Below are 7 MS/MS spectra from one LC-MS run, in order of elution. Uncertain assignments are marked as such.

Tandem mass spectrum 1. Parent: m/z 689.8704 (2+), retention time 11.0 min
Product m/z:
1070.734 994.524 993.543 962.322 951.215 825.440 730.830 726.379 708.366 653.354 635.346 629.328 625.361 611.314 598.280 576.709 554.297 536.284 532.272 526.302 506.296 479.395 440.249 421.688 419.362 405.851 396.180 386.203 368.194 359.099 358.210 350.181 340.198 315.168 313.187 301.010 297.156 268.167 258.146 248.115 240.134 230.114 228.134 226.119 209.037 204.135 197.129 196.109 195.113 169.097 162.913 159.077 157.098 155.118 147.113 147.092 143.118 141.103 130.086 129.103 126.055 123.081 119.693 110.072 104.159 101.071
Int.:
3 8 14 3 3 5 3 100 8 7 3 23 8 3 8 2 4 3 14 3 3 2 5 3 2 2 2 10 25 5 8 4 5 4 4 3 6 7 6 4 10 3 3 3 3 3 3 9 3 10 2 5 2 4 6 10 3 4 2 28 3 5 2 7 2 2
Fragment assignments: y(1) 147.11 | y(2) 204.14 | y(6) 532.27 | y(7) 629.33 | y(8) 726.38 | y(9) 825.44 | y(11) 993.54 | b(1) 157.10 | b(2) 258.15 | b(3) 315.17 | b(4) 386.20 | b(6) 554.30 | b(7) 653.35 | y(1)-NH3 130.09 | y(7)-H2O 611.31 | y(8)-H2O 708.37 | b(2)-H2O 240.13 | b(3)-H2O 297.16 | b(4)-H2O 368.19 | b(6)-H2O 536.28 | b(7)-H2O 635.35 | a(1) 129.10 | a(4) 358.21 | a(6) 526.30 | internal AP-CO 141.10 | internal TG 159.08 | internal AP 169.10 | internal PP 195.11 | internal VP 197.13 | internal GAP 226.12 | internal TGA 230.11 | internal PAV 268.17
Matches:
* (+27.99)-KTGAPAVPPPSGSGK	weak, 60%
* K(+27.99)TGAPAVPPPSGSGK	very weak, 25%
* KT(+27.99)GAPAVPPPSGSGK	very weak, 5%
Too few site-determining ions to place the modification firmly.

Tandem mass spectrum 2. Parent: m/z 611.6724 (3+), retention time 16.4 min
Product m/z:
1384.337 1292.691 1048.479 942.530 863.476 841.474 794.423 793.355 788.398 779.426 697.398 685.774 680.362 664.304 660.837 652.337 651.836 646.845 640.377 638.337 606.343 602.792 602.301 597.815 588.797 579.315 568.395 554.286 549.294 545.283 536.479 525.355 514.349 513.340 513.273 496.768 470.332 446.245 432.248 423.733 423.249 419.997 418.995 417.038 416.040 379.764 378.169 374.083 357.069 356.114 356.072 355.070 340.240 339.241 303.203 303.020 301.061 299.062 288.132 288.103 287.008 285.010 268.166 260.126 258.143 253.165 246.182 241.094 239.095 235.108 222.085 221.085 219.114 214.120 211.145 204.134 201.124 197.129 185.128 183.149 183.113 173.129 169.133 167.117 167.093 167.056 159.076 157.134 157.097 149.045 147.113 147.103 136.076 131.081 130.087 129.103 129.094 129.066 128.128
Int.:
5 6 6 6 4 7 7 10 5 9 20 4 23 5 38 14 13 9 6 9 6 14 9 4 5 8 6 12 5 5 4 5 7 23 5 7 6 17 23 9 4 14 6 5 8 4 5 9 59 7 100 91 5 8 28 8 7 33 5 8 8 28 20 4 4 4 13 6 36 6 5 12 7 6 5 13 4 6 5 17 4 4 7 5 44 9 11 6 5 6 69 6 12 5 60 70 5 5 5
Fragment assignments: y(1) 147.11 | y(2) 246.18 | y(3) 303.20 | y(5) 513.34 | y(8) 841.47 | y(9) 942.53 | b(5) 640.38 | b(6) 697.40 | b(7)++ 446.25 | b(8)++ 496.77 | b(9)++ 554.29 | b(11)++ 660.84 | b(14)++ 794.42 | y(1)-H2O 129.10 | y(1)-NH3 130.09 | y(11)-NH3++ 588.80 | b(9)-H2O++ 545.28 | b(10)-H2O++ 602.30 | b(10)-NH3++ 602.79 | b(11)-H2O++ 651.84 | internal PIG 268.17 | b(11)-H2O++ iso1 652.34
Matches:
* QIRIEGH(+57.02)TDNVPIGVK	moderate, 70%
* none of these	very weak, 30%

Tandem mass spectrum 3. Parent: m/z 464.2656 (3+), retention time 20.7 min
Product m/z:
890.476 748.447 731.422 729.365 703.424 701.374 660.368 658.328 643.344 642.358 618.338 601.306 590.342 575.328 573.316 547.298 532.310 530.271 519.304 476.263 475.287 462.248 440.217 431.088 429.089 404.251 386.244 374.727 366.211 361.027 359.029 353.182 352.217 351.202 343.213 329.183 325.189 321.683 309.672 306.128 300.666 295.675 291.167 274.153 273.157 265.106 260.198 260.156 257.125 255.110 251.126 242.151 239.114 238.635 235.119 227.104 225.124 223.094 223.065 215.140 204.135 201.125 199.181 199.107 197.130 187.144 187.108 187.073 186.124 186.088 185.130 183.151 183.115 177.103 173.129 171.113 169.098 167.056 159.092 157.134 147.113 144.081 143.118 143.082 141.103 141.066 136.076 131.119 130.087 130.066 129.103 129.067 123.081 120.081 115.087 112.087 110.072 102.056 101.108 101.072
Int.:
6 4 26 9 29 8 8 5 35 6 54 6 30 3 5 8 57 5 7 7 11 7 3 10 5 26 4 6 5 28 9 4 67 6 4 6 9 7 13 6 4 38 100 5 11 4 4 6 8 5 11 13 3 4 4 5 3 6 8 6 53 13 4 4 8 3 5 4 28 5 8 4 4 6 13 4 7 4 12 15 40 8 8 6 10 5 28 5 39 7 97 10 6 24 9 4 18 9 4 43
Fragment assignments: y(1) 147.11 | y(2) 204.14 | y(3) 291.17 | y(4) 404.25 | y(5) 475.29 | y(6) 532.31 | y(7) 660.37 | b(3) 476.26 | b(3)++ 238.64 | b(4) 547.30 | b(4)++ 274.15 | b(5) 618.34 | b(5)++ 309.67 | b(6) 731.42 | b(6)++ 366.21 | y(1)-NH3 130.09 | y(2)-H2O 186.12 | y(2)-NH3 187.11 | y(3)-H2O 273.16 | y(4)-H2O 386.24 | y(7)-H2O 642.36 | y(7)-NH3 643.34 | y(7)-H2O++ 321.68 | b(4)-NH3 530.27 | b(5)-NH3 601.31 | b(5)-H2O++ 300.67 | a(1) 129.10 | a(4) 519.30 | a(5) 590.34 | a(6) 703.42 | internal AA-CO 115.09 | internal GA 129.07 | internal AA 143.08 | internal AL-CO 157.13 | internal LS-CO 173.13 | internal LS-H2O 183.12 | internal AL 185.13 | internal QG 186.09 | internal LS 201.13 | internal LQ 242.15 | internal QGA 257.13 | internal GALS 329.18 | internal YRAA 462.25 | Q immonium 101.07 | K immonium 101.11 | R-NH3 immonium 112.09 | Y immonium 136.08
Matches:
* (+27.99)-KYRAALQGALSGK	moderate, 65%
* K(+27.99)YRAALQGALSGK	very weak, 25%
* none of these	very weak, 10%
Too few site-determining ions to place the modification firmly.

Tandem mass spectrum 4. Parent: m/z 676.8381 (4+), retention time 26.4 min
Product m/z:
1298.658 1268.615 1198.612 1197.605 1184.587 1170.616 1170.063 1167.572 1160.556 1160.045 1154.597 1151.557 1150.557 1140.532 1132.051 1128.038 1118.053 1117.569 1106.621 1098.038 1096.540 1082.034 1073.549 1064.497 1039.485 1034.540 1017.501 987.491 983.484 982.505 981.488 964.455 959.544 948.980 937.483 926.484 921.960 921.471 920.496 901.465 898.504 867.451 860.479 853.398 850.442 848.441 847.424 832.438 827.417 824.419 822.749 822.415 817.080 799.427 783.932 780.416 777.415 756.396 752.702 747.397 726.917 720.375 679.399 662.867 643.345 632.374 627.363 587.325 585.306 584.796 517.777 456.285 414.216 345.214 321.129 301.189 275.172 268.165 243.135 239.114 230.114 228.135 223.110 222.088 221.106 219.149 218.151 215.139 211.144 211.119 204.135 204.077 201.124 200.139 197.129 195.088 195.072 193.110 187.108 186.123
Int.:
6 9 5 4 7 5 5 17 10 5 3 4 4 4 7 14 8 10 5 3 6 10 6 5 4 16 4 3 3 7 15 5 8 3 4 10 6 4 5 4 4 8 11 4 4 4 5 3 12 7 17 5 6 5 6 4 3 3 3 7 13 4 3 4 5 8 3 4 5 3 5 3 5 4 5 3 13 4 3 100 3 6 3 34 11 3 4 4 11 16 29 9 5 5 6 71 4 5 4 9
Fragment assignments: y(2) 204.14 | y(3) 275.17 | y(6) 780.42 | y(7) 867.45 | y(8) 981.49 | y(9) 1167.57 | y(10) 1268.62 | y(18)++ 1128.04 | y(19)++ 1184.59 | y(20)+++ 822.42 | b(2) 239.11 | y(2)-H2O 186.12 | y(2)-NH3 187.11 | y(9)-NH3 1150.56 | b(2)-H2O 221.11 | a(2) 211.12 | internal PIG 268.17 | y(20)+++ iso1 822.75 | y(9)-NH3 iso1 1151.56
Matches:
* THPIGYRLGYNYTWNSRWYAGK with an M+1 precursor	strong, 90%

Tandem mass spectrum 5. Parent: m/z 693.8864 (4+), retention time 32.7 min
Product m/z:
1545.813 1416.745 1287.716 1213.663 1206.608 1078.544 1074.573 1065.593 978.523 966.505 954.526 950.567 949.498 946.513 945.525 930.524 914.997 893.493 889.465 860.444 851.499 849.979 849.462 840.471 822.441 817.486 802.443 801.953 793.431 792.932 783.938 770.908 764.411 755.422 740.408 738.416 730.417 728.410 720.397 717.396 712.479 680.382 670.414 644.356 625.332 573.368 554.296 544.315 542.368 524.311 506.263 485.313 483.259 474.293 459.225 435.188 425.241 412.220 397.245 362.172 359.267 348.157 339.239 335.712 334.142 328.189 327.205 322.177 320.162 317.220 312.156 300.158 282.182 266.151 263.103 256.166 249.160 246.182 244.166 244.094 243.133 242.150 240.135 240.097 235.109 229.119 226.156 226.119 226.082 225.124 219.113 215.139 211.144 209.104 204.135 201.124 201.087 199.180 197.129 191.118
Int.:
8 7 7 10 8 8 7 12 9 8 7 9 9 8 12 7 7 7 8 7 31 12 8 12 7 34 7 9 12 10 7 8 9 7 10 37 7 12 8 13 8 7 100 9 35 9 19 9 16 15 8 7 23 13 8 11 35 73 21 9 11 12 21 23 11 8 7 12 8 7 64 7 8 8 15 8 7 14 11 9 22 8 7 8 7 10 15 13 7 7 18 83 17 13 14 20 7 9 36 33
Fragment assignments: y(2) 246.18 | y(3) 359.27 | y(4) 474.29 | y(5) 573.37 | y(6) 670.41 | y(6)++ 335.71 | y(7) 817.49 | y(9) 1074.57 | y(19)+++ 755.42 | b(2) 243.13 | b(2)-H2O 225.12 | b(3)-H2O 322.18 | b(14)-NH3++ 783.94 | b(15)-H2O++ 840.47 | a(2) 215.14 | internal PAP 266.15 | internal LPA 282.18 | internal PVD 312.16 | internal VDI 328.19 | internal PIK 339.24 | internal PVDI 425.24 | internal FPVD 459.23 | internal PVDIV 524.31
Matches:
* ELPAPIKPRYLFGTNEQFPVDIVK with an M+1 precursor	moderate, 65%
* ELPAPIKPRYLFGTN(+0.98)EQFPVDIVK	very weak, 25%
* none of these	very weak, 10%
Either deamidation, or the instrument picked a heavier isotope.

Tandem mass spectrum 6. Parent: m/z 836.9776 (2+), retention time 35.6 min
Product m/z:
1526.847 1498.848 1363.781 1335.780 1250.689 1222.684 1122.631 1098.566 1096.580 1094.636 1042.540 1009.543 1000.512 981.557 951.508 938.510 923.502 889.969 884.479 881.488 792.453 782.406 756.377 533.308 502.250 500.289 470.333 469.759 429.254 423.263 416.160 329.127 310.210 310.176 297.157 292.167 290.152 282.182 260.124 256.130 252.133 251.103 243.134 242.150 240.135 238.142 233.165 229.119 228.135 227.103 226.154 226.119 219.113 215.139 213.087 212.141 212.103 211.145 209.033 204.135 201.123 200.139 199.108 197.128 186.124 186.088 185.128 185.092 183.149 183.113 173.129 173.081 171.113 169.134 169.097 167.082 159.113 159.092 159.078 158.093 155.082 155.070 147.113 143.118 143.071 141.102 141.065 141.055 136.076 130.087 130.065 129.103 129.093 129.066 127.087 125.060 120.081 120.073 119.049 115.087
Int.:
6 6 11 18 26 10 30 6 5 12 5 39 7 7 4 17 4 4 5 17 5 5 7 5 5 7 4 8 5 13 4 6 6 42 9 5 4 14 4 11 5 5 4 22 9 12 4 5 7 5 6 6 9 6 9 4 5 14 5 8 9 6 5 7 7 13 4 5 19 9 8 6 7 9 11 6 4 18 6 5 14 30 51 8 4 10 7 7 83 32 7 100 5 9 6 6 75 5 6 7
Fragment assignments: y(1) 147.11 | y(2) 310.18 | y(3) 423.26 | y(7) 792.45 | b(2) 256.13 | b(7) 881.49 | b(8) 938.51 | b(8)++ 469.76 | b(9) 1009.54 | b(10) 1122.63 | b(11) 1250.69 | b(12) 1363.78 | b(13) 1526.85 | y(1)-H2O 129.10 | y(1)-NH3 130.09 | y(2)-H2O 292.17 | y(4)-H2O 533.31 | a(2) 228.14 | a(9) 981.56 | a(10) 1094.64 | a(12) 1335.78 | a(13) 1498.85 | internal GAL 242.15 | Y immonium 136.08
Matches:
* (+27.99)-VQIRNIEGALQLYK	weak, 60%
* none of these	weak, 40%

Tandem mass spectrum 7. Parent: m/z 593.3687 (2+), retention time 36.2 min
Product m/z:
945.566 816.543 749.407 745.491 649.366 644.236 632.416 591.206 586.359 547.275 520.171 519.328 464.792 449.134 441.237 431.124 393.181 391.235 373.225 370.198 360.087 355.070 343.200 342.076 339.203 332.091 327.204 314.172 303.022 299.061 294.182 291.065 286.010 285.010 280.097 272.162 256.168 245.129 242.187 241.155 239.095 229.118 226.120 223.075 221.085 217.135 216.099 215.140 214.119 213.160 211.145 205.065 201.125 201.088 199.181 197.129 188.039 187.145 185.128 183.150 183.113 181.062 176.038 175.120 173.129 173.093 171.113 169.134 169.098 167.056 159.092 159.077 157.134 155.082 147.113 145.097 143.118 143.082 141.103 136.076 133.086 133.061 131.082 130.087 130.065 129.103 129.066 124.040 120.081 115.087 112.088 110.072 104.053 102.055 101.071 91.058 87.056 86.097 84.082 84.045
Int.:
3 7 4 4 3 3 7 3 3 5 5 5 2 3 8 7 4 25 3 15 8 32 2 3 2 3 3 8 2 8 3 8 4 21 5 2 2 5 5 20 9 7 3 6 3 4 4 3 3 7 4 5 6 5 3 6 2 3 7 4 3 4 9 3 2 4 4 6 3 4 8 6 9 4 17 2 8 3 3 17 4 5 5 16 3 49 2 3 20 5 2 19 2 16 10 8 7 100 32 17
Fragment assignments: y(1) 147.11 | y(2) 294.18 | y(3) 391.24 | y(4) 519.33 | y(5) 632.42 | y(6) 745.49 | y(7) 816.54 | y(8) 945.57 | b(2) 241.16 | b(3) 370.20 | b(4) 441.24 | y(1)-H2O 129.10 | y(1)-NH3 130.09 | y(3)-H2O 373.23 | a(2) 213.16 | internal EAI 314.17 | E-H2O immonium 84.05 | K-NH3 immonium 84.08 | L/I immonium 86.10 | E immonium 102.06 | F immonium 120.08
Matches:
* (+27.99)-LVEAIIKPFK	strong, 90%

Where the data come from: Origin (species): Nitrospira moscoviensis. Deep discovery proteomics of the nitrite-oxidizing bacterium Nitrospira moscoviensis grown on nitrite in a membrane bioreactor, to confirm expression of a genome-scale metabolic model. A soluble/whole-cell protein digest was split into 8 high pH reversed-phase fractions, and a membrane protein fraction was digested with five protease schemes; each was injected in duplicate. Sample details: strain: M-1; genome: NZ_CP011801.1; material: cells; medium: NOB mineral salts medium with nitrite; setting: membrane bioreactor, steady state; extract: membrane protein fraction (DDM solubilised). Digested with trypsin. Data were collected on Q Exactive.